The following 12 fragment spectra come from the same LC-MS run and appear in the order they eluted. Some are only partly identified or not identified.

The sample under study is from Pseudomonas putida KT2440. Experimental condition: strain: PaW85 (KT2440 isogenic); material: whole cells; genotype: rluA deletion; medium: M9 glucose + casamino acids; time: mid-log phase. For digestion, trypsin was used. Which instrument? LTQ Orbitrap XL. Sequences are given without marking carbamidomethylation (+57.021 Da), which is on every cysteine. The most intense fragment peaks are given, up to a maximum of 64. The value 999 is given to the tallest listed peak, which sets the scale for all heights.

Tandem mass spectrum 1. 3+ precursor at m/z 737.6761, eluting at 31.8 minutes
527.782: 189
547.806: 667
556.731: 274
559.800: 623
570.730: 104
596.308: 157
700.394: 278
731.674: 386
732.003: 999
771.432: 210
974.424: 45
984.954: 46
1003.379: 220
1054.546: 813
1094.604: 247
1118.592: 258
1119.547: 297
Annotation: y8 700.394, y9 771.432, y12 1054.546, y12 2+ 527.782, y13 2+ 596.308, y20 2+ 984.954, b9-NH3 1003.379, b10-NH3 2+ 570.730, b20-H2O 2+ 974.424, p-H2O 3+ 731.674, p-NH3 3+ 732.003
Top candidate: QNTDEHSAHHPADAPGAGATVK
Confidence in the match: low, 60%
Alternative assignments: none in contention

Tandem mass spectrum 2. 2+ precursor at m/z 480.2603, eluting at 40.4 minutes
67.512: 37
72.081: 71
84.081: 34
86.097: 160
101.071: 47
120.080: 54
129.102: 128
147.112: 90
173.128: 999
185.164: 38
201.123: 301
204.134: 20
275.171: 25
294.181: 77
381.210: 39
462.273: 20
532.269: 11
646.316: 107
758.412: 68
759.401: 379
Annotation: y1 147.112, y2 204.134, y3 275.171, y5 532.269, y6 646.316, y7 759.401, b2 201.123, y1-H2O 129.102, a2 173.128, imm V 72.081, imm K-NH3 84.081, imm L/I 86.097, imm Q 101.071
Top candidate: TVLNQ(deam)QAGK
Confidence in the match: low, 50%
Alternative assignments: TVLNQQ(deam)AGK, low, 40%; TVLN(deam)QQAGK, very low, 5%
Taxon: Pseudomonas putida

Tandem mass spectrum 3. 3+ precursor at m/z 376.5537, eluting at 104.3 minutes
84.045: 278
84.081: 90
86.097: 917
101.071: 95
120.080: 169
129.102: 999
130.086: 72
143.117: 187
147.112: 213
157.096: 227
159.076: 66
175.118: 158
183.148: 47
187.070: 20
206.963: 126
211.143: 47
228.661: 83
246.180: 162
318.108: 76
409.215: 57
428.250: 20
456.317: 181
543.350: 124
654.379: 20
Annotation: y1 147.112, y2 246.180, y4 456.317, y4 2+ 228.661, y5 543.350, b2 157.096, y1-NH3 130.086, y6-NH3 654.379, a2 129.102, internal-EG-CO 159.076, internal-PI-CO 183.148, internal-EG 187.070, internal-PI 211.143, imm E-H2O 84.045, imm K-NH3 84.081, imm L/I 86.097, imm Q 101.071
Top candidate: GVEGLQSPIVK selected as M+1
Confidence in the match: very high, 99%
Alternative assignments: none in contention
Taxon: Pseudomonas putida

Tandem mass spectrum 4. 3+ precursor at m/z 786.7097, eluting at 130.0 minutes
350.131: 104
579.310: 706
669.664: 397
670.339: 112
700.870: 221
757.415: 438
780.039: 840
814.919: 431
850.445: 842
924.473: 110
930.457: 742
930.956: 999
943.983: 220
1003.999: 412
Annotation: y10 2+ 579.310, y12 2+ 700.870, y13 2+ 757.415, y14 2+ 814.919, y15 2+ 850.445, y16 2+ 930.457, y17 2+ 1003.999, y17 3+ 669.664, b3 350.131, p-H2O 3+ 780.039, y16 2+ iso1 930.956
Top candidate: EGYFCADLKDSQPGRPVFNR selected as M+2
Confidence in the match: moderate, 65%
Alternative assignments: EGYFCADLKDSRPGQPVFNR selected as M+2, very low, 25%

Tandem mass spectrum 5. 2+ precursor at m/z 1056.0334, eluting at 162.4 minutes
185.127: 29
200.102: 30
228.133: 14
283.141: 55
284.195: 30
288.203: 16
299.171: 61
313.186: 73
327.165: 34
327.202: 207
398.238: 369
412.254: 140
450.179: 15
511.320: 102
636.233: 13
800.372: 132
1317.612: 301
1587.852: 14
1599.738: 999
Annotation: y3 450.179, y5 636.233, y12 1317.612, y15 1599.738, y15 2+ 800.372, b3 327.202, b4 398.238, b5 511.320, internal-AL 185.127, internal-QA 200.102, internal-VQ 228.133, internal-PGQ 283.141, internal-VQA 299.171, internal-QAL 313.186, internal-VQAL 412.254
Top candidate: VVQALPGQPLSAALEADCDR selected as M+1
Confidence in the match: moderate, 80%
Alternative assignments: VVQALPGQPLTAAVEADCDR selected as M+1, very low, 10%

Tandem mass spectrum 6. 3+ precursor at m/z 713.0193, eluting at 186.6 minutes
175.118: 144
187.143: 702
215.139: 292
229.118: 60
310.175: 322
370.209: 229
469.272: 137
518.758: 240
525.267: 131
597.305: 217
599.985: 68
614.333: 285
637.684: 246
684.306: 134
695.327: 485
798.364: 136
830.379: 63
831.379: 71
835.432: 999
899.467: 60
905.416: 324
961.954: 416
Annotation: y1 175.118, y8 2+ 518.758, y11 2+ 684.306, y13 2+ 798.364, y15 2+ 905.416, y16 2+ 961.954, b2 215.139, a2 187.143, internal-LD 229.118
Top candidate: TLLDVLDSEN(deam)ELYNADRR
Confidence in the match: moderate, 75%
Alternative assignments: TLLDVLDSENELYN(deam)ADRR, very low, 10%
Taxon: Pseudomonas putida

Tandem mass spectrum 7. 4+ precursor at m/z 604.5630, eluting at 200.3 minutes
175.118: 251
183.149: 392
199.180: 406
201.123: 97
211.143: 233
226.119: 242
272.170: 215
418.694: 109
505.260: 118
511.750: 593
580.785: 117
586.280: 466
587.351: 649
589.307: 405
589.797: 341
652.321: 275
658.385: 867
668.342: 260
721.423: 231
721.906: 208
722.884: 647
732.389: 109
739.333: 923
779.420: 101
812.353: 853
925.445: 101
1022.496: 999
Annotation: y5 505.260, y6 652.321, y7 812.353, y8 925.445, y9 1022.496, y9 2+ 511.750, y14 2+ 732.389, b8 739.333, b9 2+ 418.694, b13 2+ 589.797, b13-H2O 2+ 580.785, internal-PL-CO 183.149, internal-SL 201.123, internal-PL 211.143
Top candidate: AGHTGSLDPLATGVLPLCFGEATK selected as M+3
Confidence in the match: high, 90%
Alternative assignments: none in contention
Taxon: Pseudomonas putida

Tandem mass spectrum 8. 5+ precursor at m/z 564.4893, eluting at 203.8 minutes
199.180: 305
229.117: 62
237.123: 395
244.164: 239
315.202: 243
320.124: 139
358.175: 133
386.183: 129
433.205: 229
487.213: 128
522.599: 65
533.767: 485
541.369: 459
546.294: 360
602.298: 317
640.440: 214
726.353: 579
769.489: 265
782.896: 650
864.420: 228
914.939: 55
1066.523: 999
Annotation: y9 1066.523, y9 2+ 533.767, y10 2+ 602.298, y12 2+ 726.353, y13 2+ 782.896, y14 2+ 864.420, y15 2+ 914.939, b5 546.294, a2 199.180, internal-ID 229.117, internal-GDF 320.124, internal-TFH 386.183, internal-IGDF 433.205
Top candidate: IIGDFIEAGATYITFHPEATQHIDR selected as M+3
Confidence in the match: high, 90%
Alternative assignments: none in contention
Taxon: Pseudomonas putida

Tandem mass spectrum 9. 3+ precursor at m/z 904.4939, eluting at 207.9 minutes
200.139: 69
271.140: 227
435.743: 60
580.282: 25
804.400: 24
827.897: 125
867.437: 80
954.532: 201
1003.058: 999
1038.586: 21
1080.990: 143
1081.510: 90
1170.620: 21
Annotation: y19 2+ 954.532, y20 2+ 1003.058, y21 2+ 1038.586, b3 271.140
Top candidate: GNVVYTAPPPSSGGVALAQLLGIKEDR selected as M+2
Confidence in the match: low, 60%
Alternative assignments: none in contention

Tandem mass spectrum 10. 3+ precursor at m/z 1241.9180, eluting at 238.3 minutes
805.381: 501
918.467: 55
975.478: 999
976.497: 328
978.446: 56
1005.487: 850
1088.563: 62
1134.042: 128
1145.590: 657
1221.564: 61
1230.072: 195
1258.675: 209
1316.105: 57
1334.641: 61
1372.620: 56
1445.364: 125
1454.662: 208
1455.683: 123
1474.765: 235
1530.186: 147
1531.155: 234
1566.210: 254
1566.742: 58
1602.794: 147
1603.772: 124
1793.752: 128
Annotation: y8 805.381, y9 918.467, y10 975.478, y11 1088.563, y12 1145.590, y13 1258.675, y15 1474.765, y16 1602.794, b16 1793.752
Top candidate: VCDSMVCYIGGHESVVSQIQSELGIGLGQTTADGR
Confidence in the match: high, 90%
Alternative assignments: none in contention
Mass error: -0.4 ppm; Taxon: Pseudomonas putida

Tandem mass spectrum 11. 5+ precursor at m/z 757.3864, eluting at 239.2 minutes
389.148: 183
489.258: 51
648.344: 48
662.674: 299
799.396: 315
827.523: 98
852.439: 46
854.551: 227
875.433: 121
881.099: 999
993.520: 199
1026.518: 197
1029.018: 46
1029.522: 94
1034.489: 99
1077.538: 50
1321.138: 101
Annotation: y3 489.258, y17 2+ 1034.489, y22 2+ 1321.138, y22 3+ 881.099, b3 389.148, b7 799.396, b9 1026.518
Top candidate: LCDLPSLLNIPYTIVHRDGHLQGLDATYDWQR selected as M+3
Confidence in the match: low, 60%
Alternative assignments: none in contention

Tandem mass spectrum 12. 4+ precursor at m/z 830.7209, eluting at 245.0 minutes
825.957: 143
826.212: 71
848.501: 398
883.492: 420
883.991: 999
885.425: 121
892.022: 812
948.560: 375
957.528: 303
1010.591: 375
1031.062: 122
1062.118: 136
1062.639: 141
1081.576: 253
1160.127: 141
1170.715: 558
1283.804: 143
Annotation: y13 1170.715, y14 1283.804, y20 2+ 848.501, y21 2+ 892.022, y22 2+ 948.560, y25 2+ 1062.118, b29 2+ 1160.127, p-NH3 4+ 825.957, p-NH3 4+ iso1 826.212
Top candidate: QGGATKPGSPSGGLGGLLSGAGGGLLGGGALGLLLGSKK selected as M+2
Confidence in the match: low, 60%
Alternative assignments: none in contention